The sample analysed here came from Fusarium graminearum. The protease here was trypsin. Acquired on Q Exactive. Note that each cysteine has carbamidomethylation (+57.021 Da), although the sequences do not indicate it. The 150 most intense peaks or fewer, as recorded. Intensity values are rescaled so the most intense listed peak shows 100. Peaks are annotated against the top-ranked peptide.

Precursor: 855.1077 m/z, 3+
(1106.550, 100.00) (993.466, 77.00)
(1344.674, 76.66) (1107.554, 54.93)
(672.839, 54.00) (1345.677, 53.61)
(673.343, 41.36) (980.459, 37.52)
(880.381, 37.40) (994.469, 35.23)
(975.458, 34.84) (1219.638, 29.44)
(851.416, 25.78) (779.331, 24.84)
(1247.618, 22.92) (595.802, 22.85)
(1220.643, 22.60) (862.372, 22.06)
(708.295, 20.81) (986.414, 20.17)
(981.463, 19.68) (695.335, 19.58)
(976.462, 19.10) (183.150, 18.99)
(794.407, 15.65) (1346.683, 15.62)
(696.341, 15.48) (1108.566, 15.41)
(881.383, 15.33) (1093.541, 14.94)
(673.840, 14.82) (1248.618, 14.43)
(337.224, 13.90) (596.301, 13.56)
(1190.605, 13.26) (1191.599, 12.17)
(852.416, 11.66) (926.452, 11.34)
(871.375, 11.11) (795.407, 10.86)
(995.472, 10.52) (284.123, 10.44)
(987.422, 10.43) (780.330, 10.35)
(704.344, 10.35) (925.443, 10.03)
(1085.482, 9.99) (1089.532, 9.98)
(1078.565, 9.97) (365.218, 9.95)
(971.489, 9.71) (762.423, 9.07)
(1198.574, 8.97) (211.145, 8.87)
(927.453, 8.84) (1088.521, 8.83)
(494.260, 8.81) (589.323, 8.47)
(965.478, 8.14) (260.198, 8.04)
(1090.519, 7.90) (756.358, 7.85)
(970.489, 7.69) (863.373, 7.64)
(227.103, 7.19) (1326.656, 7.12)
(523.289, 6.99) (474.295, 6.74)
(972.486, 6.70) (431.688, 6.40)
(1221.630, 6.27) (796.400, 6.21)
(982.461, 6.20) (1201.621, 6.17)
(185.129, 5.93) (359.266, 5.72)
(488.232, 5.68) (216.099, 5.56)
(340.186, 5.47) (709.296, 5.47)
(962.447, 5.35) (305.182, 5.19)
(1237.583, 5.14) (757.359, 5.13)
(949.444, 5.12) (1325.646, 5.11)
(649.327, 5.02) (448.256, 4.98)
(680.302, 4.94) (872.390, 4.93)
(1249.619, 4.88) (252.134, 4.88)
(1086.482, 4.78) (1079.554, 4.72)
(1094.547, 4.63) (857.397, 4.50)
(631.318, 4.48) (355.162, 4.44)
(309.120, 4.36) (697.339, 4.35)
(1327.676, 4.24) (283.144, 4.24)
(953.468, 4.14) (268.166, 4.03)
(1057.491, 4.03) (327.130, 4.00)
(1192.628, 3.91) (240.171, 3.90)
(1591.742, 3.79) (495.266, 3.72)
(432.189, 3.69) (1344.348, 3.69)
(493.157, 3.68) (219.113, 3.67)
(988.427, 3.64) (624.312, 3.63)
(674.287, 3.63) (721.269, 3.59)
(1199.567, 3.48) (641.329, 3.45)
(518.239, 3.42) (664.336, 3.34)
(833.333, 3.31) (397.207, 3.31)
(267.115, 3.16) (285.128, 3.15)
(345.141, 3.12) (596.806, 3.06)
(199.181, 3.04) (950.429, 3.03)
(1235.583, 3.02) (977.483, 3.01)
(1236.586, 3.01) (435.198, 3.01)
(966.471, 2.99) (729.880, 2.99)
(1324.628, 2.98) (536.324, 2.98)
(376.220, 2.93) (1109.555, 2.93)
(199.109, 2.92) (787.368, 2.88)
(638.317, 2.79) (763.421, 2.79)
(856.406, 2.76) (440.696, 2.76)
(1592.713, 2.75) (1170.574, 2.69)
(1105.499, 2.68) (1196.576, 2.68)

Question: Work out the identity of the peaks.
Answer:
260.20  y2 +LK
359.27  y3 +V
474.30  y4 +D
589.32  y5 +D
704.34  y6 +D
851.42  y7 +F
980.46  y8 +E
1093.54  y9 +I
1190.61  y10 +P
595.80  y10++
1247.62  y11 +G
624.31  y11++
1344.67  y12 +P
672.84  y12++
345.14  b3 +[Acetyl]-SSQ
708.30  b6 +PEH
779.33  b7 +A
880.38  b8 +T
440.70  b8++
993.47  b9 +L
1106.55  b10 +L
1219.64  b11 +I
962.45  y8-H2O
1326.66  y12-H2O
327.13  b3-H2O
862.37  b8-H2O
431.69  b8-H2O++
975.46  b9-H2O
488.23  b9-H2O++
1089.53  b10-NH3
1201.62  b11-H2O
680.30  a6
183.15  IP-CO internal
199.11  PE-CO internal
211.15  IP internal
216.10  SQ internal
227.10  PE internal
252.13  PGP internal
268.17  IPG internal
340.19  PIE internal
355.16  QPE internal
365.22  IPGP internal
397.21  GPIE internal
435.20  PEHA internal
493.16  FDDD internal
494.26  PGPIE internal
641.33  PGPIEF internal
649.33  PEHATL internal
432.19  b8-H2O++ M+1
495.27  PGPIE internal M+1
596.30  y10++ M+1
596.81  y10++ M+2
673.34  y12++ M+1
673.84  y12++ M+2
709.30  b6 M+1
780.33  b7 M+1
852.42  y7 M+1
863.37  b8-H2O M+1
881.38  b8 M+1
976.46  b9-H2O M+1
981.46  y8 M+1
982.46  y8 M+2
994.47  b9 M+1
995.47  b9 M+2
1094.55  y9 M+1
1107.55  b10 M+1
1108.57  b10 M+2
1191.60  y10 M+1
1220.64  b11 M+1
1248.62  y11 M+1
1249.62  y11 M+2
1345.68  y12 M+1
1346.68  y12 M+2

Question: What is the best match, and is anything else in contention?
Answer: [Acetyl]-SSQPEHATLLIPGPIEFDDDVLK (prob. 0.90)
Another precursor seems to contribute: AILSGEGDNLPEGAFYMVGDFASAK/3 at m/z 853.74, with b2 185.13, y3 305.18, y4 376.22, y5 523.29, y6 638.32, y7 695.34, y8 794.41, b9 857.40, y9 925.44, b10 970.49, b12 1196.58, y11 1235.58